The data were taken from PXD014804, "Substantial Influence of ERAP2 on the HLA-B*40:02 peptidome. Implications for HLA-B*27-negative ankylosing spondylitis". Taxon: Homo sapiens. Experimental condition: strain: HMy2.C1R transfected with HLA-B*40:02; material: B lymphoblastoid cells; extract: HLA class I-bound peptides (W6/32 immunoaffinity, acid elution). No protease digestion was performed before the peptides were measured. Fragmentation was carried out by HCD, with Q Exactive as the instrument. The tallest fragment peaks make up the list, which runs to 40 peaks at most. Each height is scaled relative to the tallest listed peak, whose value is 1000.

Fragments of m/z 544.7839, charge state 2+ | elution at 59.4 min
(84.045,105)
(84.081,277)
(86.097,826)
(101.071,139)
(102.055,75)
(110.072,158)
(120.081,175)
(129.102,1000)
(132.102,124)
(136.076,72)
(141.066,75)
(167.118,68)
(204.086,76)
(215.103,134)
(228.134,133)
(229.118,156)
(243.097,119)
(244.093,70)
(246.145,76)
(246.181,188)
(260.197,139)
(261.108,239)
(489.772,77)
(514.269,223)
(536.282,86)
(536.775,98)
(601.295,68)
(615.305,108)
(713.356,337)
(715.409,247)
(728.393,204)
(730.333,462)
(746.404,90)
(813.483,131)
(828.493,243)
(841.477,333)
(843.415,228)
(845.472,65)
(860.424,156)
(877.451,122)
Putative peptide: RELSDEIQV
Probability correct: 90%
Mods: none; Elemental formula: C45H77N13O18; Calculated monoisotopic mass: 1087.5510 Da; Mass error: +2.1 ppm; Protein: Nuclear pore membrane glycoprotein 210 (NUP210, Q8TEM1); Organism: Homo sapiens; Observed mass: 1087.553 Da
Peak identities: 84.045 (immonium E-H2O), 86.097 (immonium L/I), 101.071 (immonium Q), 102.055 (immonium E), 228.134 (y2-H2O), 229.118 (y2-NH3), 246.145 (y2), 601.295 (b5), 730.333 (b6), 843.415 (b7)